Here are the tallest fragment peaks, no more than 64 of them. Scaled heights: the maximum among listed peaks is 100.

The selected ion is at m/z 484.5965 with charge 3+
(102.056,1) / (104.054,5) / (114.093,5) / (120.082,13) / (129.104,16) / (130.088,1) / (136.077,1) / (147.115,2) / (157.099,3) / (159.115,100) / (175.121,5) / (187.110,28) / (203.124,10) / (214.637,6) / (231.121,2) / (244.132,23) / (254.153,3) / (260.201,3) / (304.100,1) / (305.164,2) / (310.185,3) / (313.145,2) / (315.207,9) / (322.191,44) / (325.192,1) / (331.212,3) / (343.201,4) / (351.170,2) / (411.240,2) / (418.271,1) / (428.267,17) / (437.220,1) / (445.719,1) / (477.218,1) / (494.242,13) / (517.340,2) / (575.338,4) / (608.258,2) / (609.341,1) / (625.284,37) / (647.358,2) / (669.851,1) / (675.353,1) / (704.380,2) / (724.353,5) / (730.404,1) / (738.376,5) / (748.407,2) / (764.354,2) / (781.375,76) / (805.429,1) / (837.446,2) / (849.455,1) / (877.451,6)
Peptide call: IDRYVTEFPGVR
Confidence: 0.90
PTMs: none | Chemical formula: C66H102N18O19 | Calculated mass: 1450.7569 Da | Matched intensity: 14% | Cleavages seen: 7 of 11 | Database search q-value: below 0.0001
Fragment assignments:
102.056 → E immonium
120.082 → F immonium
136.077 → Y immonium
175.121 → y1
214.637 → y4(2+)
331.212 → y3
411.240 → y4-NH3
428.267 → y4
575.338 → y5
647.358 → b5
669.851 → y11(2+)
704.380 → y6
748.407 → b6
805.429 → y7
849.455 → a7
877.451 → b7
Probably mixed in: SVGVMGDFR [z=2] - b2 187.110, b3 244.132, y2 322.191, b4 343.201, y3 437.220, y4 494.242, y5 625.284, y6 724.353, y7 781.375

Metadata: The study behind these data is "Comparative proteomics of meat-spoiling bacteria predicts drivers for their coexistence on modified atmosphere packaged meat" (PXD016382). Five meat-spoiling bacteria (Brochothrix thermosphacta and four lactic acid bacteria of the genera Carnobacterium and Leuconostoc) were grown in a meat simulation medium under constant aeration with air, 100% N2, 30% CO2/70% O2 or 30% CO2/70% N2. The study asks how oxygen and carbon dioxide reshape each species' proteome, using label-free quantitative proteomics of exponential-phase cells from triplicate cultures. Experimental condition: material: bacterial cells; medium: meat simulation medium; time: exponential growth phase. Proteins were proteolysed with trypsin. Instrument: Q Exactive HF-X; fragmentation: HCD.